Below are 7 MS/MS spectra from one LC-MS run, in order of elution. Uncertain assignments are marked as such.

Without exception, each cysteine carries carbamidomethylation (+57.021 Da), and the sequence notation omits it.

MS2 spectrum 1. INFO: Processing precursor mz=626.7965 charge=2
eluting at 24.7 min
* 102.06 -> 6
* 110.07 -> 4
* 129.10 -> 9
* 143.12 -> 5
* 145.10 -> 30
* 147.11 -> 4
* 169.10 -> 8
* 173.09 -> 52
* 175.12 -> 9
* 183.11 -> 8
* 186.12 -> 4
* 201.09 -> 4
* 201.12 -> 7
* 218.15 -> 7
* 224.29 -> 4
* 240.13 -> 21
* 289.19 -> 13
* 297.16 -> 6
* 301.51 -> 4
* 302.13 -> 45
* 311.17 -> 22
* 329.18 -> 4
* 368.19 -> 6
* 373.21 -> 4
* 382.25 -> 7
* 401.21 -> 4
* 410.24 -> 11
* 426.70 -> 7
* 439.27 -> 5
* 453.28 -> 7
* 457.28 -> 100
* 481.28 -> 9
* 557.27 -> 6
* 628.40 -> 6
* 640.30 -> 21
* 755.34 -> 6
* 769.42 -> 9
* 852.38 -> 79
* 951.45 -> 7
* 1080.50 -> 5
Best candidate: no reliable match

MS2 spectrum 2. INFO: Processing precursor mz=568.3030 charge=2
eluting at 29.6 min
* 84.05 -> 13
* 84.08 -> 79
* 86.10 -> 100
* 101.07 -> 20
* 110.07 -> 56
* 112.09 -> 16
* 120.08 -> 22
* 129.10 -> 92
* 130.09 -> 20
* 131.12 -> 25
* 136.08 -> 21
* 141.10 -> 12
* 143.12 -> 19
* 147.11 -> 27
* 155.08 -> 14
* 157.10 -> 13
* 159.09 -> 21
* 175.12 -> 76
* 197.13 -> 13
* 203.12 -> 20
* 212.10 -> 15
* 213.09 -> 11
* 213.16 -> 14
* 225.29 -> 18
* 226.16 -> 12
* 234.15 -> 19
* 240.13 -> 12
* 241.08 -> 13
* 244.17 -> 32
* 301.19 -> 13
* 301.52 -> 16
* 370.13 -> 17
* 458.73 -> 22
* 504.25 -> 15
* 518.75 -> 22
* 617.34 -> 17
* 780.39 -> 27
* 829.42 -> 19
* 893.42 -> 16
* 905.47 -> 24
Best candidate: no reliable match

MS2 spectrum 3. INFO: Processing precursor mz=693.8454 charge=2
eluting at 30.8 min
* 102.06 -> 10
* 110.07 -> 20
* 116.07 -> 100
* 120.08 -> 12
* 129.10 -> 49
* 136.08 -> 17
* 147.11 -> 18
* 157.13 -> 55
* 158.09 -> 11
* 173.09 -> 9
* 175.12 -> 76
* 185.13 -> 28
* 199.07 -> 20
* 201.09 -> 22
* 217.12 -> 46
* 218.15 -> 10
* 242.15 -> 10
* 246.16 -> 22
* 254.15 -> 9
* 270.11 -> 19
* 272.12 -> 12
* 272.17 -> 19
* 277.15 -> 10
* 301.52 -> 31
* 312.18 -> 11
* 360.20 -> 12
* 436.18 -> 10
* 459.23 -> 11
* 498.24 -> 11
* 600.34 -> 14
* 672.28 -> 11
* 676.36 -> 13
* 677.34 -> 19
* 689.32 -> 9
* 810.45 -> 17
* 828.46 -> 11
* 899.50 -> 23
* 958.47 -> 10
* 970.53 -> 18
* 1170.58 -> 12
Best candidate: no peptide assigned

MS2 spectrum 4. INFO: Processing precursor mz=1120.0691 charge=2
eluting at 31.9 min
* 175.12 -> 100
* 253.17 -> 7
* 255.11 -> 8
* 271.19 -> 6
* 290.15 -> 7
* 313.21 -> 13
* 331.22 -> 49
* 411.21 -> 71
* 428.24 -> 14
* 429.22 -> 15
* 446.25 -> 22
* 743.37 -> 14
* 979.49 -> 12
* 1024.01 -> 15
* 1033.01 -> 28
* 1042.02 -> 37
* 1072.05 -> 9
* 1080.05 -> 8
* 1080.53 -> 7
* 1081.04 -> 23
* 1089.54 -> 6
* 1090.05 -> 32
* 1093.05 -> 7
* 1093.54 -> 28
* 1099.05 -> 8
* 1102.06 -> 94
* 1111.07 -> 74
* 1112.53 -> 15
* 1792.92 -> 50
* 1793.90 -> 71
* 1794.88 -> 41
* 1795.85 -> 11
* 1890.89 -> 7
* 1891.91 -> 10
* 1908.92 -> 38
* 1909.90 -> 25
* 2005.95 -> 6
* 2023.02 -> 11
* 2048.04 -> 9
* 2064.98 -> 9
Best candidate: LRESGAEVHPVTLTGMDDRR - probable, 90%
Interpreted peaks:
* 175.12 -> 100 y1
* 253.17 -> 7 b2-17
* 255.11 -> 8 ?
* 271.19 -> 6 ?
* 290.15 -> 7 ?
* 313.21 -> 13 y2-18
* 331.22 -> 49 y2
* 411.21 -> 71 ?
* 428.24 -> 14 y3-18
* 429.22 -> 15 y3-17
* 446.25 -> 22 y3
* 743.37 -> 14 b7
* 979.49 -> 12 b9
* 1024.01 -> 15 b19-18^2
* 1033.01 -> 28 b19^2
* 1042.02 -> 37 ?
* 1072.05 -> 9 ?
* 1080.05 -> 8 ?
* 1080.53 -> 7 ?
* 1081.04 -> 23 ?
* 1089.54 -> 6 ?
* 1090.05 -> 32 ?
* 1093.05 -> 7 ?
* 1093.54 -> 28 ?
* 1099.05 -> 8 ?
* 1102.06 -> 94 ?
* 1111.07 -> 74 parent-18^2
* 1112.53 -> 15 ?
* 1792.92 -> 50 ?
* 1793.90 -> 71 b17
* 1794.88 -> 41 ?
* 1795.85 -> 11 ?
* 1890.89 -> 7 b18-18
* 1891.91 -> 10 b18-17
* 1908.92 -> 38 b18
* 1909.90 -> 25 ?
* 2005.95 -> 6 ?
* 2023.02 -> 11 ?
* 2048.04 -> 9 ?
* 2064.98 -> 9 ?

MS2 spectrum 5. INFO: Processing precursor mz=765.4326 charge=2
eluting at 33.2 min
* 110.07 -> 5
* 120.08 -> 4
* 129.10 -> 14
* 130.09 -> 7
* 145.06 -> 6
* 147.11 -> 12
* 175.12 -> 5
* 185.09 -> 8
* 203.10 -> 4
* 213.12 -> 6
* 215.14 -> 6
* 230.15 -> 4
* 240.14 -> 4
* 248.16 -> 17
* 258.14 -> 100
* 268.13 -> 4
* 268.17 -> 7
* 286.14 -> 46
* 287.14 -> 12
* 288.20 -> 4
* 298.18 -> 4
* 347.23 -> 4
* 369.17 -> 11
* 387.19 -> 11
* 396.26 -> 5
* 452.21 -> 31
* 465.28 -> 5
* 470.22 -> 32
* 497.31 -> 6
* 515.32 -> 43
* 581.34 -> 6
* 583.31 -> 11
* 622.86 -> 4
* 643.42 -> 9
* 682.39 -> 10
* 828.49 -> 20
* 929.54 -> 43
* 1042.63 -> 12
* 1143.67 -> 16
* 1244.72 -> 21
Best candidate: GDITTIAITALGDLR - likely, 70%; another sequence or form - unlikely, 30%
Interpreted peaks:
* 110.07 -> 5 ?
* 120.08 -> 4 ?
* 129.10 -> 14 ?
* 130.09 -> 7 ?
* 145.06 -> 6 a2
* 147.11 -> 12 ?
* 175.12 -> 5 y1
* 185.09 -> 8 int TT-18
* 203.10 -> 4 int TT
* 213.12 -> 6 ?
* 215.14 -> 6 int IT
* 230.15 -> 4 ?
* 240.14 -> 4 ?
* 248.16 -> 17 ?
* 258.14 -> 100 a3
* 268.13 -> 4 b3-18
* 268.17 -> 7 ?
* 286.14 -> 46 b3
* 287.14 -> 12 ?
* 288.20 -> 4 y2
* 298.18 -> 4 ?
* 347.23 -> 4 ?
* 369.17 -> 11 ?
* 387.19 -> 11 b4
* 396.26 -> 5 ?
* 452.21 -> 31 ?
* 465.28 -> 5 y9^2
* 470.22 -> 32 b5-18
* 497.31 -> 6 ?
* 515.32 -> 43 ?
* 581.34 -> 6 ?
* 583.31 -> 11 b6-18
* 622.86 -> 4 y12^2
* 643.42 -> 9 ?
* 682.39 -> 10 ?
* 828.49 -> 20 ?
* 929.54 -> 43 y9
* 1042.63 -> 12 y10
* 1143.67 -> 16 y11
* 1244.72 -> 21 y12

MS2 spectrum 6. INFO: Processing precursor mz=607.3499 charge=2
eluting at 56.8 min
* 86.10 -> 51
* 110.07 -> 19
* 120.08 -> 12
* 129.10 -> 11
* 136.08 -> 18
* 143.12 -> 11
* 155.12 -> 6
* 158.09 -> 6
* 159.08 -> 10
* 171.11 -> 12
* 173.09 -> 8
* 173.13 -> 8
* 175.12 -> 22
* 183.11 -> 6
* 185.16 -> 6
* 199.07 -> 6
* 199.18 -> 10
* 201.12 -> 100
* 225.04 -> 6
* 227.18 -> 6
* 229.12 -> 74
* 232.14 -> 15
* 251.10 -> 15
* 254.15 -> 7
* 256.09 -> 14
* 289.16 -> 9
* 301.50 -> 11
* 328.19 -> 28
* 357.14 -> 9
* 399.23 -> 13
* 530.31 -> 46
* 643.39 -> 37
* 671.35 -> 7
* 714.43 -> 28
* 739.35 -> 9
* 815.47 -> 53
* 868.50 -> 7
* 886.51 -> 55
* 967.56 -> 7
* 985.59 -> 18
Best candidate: no peptide assigned

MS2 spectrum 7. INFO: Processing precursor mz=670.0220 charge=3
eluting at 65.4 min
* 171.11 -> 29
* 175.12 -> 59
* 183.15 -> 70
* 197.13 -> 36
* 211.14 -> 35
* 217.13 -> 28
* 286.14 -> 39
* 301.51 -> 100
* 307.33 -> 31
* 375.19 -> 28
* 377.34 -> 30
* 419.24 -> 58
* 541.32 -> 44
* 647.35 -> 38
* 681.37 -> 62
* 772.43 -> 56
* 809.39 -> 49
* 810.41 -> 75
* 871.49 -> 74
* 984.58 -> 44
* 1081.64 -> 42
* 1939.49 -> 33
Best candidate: unassigned

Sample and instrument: The material is from Streptomyces peucetius subsp. caesius. Protease for the digest: trypsin. Fragmentation was carried out by HCD, with Q Exactive HF as the instrument.